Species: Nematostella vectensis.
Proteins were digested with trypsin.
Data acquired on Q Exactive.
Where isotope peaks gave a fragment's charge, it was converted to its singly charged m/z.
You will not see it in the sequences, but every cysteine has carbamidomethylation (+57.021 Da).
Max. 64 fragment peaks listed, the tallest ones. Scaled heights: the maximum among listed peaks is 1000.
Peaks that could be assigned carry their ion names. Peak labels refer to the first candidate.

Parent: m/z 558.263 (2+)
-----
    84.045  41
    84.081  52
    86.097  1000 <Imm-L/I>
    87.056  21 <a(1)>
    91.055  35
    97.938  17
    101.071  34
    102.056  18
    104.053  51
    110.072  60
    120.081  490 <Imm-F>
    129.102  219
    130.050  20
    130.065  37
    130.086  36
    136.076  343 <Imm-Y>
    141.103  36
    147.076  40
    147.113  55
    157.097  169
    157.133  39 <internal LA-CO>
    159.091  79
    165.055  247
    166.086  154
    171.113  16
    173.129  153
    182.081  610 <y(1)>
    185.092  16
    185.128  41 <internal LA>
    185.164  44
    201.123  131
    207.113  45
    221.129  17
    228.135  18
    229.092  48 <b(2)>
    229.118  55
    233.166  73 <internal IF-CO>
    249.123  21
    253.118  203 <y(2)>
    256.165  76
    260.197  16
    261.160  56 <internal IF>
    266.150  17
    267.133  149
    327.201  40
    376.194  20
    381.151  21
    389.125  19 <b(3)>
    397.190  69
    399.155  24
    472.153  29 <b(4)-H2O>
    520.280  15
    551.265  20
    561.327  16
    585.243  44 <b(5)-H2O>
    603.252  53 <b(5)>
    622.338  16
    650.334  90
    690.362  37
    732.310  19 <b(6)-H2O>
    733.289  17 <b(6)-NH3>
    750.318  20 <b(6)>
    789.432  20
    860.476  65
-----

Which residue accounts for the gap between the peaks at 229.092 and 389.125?
The residue mass of cysteine (C) with carbamidomethylation is 160.031, which matches the gap of 160.033.

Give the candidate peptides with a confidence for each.
* NNCTIFLAY - 0.99

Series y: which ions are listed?
y1 and y2.

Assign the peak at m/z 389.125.
m/z 389.125 is b(3): the first 3 residues (NNC), charge 1+.